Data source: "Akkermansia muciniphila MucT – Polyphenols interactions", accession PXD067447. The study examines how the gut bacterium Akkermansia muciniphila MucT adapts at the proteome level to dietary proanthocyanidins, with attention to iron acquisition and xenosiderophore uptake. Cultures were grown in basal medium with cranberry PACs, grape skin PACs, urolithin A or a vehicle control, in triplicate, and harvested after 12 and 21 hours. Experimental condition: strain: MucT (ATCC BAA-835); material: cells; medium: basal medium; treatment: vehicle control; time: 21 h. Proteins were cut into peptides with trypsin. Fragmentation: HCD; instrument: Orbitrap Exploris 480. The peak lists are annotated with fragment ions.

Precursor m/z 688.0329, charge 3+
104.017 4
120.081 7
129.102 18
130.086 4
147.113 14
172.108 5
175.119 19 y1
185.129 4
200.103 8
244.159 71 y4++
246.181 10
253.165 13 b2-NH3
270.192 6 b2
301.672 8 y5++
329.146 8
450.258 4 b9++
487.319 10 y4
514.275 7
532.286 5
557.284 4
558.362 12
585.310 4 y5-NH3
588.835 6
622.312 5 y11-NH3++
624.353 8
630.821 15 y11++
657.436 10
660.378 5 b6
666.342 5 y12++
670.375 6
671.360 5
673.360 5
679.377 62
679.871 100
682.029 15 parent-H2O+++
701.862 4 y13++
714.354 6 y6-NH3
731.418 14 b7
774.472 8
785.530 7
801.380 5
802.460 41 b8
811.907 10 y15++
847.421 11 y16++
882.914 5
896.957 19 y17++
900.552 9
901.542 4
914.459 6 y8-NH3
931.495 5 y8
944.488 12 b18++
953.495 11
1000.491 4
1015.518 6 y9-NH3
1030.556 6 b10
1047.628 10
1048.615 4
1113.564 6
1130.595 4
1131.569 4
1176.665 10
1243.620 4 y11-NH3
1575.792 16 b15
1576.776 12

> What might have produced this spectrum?
LRVAGYAAPMTSLEDGVRR (99%)
Further peaks fit a co-eluting peptide: QAEFDKVAGALVK, 2+, precursor 688.38. Ions: y1 147.11, b2 200.10, y2 246.18, b3 329.15, y6 558.36, y8 785.53, y9 900.55, y11 1176.67